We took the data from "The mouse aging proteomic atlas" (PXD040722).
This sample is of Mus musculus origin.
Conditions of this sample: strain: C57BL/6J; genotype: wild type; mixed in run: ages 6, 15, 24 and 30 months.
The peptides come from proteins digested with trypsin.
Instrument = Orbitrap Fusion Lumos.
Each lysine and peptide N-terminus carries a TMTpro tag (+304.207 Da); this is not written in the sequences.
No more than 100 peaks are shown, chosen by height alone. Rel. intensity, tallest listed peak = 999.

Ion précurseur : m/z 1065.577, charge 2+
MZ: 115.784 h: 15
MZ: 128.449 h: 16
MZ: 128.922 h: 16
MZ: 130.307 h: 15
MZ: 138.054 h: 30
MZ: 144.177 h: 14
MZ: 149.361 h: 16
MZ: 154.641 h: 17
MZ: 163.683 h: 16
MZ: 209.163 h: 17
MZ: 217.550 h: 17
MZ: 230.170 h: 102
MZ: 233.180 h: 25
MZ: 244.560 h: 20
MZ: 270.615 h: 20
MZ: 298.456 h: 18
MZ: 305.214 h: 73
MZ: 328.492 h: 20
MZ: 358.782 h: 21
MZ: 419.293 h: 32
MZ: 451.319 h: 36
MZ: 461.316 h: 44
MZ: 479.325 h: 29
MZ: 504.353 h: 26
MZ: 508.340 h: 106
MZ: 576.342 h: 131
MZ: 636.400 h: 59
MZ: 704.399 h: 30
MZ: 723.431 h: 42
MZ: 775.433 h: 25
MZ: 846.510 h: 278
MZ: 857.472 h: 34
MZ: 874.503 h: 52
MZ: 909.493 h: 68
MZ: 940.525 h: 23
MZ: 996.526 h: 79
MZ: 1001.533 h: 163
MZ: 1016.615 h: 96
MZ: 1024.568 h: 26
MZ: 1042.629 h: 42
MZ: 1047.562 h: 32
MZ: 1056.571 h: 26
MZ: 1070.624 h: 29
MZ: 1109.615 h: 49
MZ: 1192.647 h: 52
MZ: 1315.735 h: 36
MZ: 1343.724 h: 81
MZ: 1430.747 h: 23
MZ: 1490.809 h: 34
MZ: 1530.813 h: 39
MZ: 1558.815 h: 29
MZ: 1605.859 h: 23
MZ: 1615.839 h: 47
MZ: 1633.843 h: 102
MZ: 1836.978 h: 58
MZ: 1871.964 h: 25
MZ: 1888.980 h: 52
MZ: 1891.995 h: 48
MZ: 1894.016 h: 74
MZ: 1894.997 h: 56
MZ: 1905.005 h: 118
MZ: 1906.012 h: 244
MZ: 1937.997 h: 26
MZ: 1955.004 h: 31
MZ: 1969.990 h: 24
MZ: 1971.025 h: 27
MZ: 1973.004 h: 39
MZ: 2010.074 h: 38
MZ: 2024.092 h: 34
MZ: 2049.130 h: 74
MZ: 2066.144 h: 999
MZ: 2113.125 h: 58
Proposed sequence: RDQAVM(ox)ISGESGAGK
Chance of being right: 99%
Alternative assignments: nothing close
Mods: oxidation on M6 | Molecular formula: C76[13C]14H154N22[15N]4O30S | Source protein: Unconventional myosin-Ic (Myo1c, Q9WTI7) | Location: 132-146 | Neutral mass: 2129.139 Da | Stretches of unproven order: G9-E10, G12-A13
Assignments:
  305.21 cleaved tag
  451.32 y1
  461.32 b1
  508.34 y2
  576.34 b2
  636.40 y4
  704.40 b3
  723.43 y5
  775.43 b4
  846.51 a5
  857.47 b5-NH3
  874.50 b5
  909.49 y7
  996.53 y8
  1056.57 p-H2O^2
  1070.62 b7-CH4SO
  1109.62 y9
  1192.65 y10-CH4SO
  1343.72 b10-CH4SO
  1430.75 b11-CH4SO
  1490.81 y13-CH4SO
  1558.82 b13-CH4SO
  1615.84 b14-CH4SO